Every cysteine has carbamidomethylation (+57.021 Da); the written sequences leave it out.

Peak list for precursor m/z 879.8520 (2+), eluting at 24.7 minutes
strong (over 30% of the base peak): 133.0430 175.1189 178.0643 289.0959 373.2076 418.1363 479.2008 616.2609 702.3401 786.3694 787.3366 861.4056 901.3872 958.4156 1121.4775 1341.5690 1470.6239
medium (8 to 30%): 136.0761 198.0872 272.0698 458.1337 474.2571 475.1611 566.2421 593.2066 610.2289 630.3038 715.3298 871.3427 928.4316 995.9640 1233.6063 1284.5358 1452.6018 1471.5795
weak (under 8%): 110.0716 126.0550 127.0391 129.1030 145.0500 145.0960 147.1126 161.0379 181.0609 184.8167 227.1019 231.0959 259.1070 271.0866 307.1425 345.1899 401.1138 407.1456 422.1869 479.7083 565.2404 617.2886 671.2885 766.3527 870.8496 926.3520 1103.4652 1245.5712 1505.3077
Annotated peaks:
175.12 y1
422.19 y3
479.20 y4
616.26 y5
715.33 y6
786.37 y7
901.39 y8
958.42 y9
479.71 y9²⁺
1121.48 y10
1284.54 y11
1341.57 y12
671.29 y12²⁺
1470.62 y13
289.10 b2
418.14 b3
475.16 b4
1103.47 y10-H2O
1452.60 y13-H2O
271.09 b2-H2O
272.07 b2-NH3
401.11 b3-NH3
458.13 b4-NH3
133.04 a1
870.85 precursor-H2O²⁺
871.34 precursor-NH3²⁺
110.07 immonium H
136.08 immonium Y
Best match: CQEGYYGN(deam)AVHGSCR (confidence 99%)
PTMs: deamidation on N8
Elemental formula: C71H103N23O26S2
Precursor error: +0.5 ppm
Bonds covered: 12 of 14
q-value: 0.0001
From protein: Laminin subunit alpha-3 (LAMA3, Q16787)
Protein positions: 1718-1732
Observed mass: 1757.689 Da
Residues the ladder does not order: C1-Q2, S13-C14

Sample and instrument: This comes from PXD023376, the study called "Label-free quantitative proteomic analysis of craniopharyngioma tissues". The sample originates from Homo sapiens. Proteolytic enzyme: trypsin. Spectra were acquired by HCD fragmentation; the instrument was Q Exactive Plus.